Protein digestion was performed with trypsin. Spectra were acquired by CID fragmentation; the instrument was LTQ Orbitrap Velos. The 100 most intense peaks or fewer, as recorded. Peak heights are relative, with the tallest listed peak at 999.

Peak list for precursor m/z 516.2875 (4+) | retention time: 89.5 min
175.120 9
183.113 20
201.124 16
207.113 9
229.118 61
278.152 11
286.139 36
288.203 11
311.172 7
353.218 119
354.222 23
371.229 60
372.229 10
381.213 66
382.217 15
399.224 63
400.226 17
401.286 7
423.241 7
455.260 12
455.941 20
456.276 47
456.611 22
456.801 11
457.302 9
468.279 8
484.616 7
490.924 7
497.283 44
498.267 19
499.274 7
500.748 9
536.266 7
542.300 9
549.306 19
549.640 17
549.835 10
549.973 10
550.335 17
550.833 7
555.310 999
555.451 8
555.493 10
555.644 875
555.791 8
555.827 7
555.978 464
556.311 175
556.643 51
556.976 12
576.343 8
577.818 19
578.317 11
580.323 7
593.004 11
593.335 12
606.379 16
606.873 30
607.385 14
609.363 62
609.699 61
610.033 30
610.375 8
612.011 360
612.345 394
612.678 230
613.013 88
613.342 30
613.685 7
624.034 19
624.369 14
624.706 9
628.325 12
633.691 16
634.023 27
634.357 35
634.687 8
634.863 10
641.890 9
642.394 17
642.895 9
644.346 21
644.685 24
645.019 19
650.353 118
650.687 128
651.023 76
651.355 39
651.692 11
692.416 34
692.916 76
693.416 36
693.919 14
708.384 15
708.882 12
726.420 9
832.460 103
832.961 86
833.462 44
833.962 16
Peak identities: 175.120 y1, 278.152 y5(2+), 542.300 y10(2+), 577.818 y11(2+), 634.357 y12(2+), 423.241 y12(3+), 832.460 y16(2+), 593.004 y17(3+), 612.011 y18(3+), 650.353 y19(3+), 229.118 b2, 286.139 b3, 399.224 b4, 381.213 b4-H2O, 549.306 b6-H2O, 201.124 a2, 371.229 a4, 372.229 a4 isotope, 382.217 b4-H2O isotope, 400.226 b4 isotope, 578.317 y11(2+) isotope, 593.335 y17(3+) isotope, 612.345 y18(3+) isotope, 612.678 y18(3+) 2nd isotope, 613.013 y18(3+) 3rd isotope, 634.863 y12(2+) isotope, 650.687 y19(3+) isotope, 651.023 y19(3+) 2nd isotope, 651.355 y19(3+) 3rd isotope, 832.961 y16(2+) isotope, 833.462 y16(2+) 2nd isotope, 833.962 y16(2+) 3rd isotope
Candidates, best first: {"IDGIPAEVLASALKQ(deam)AHTAR": "80%"}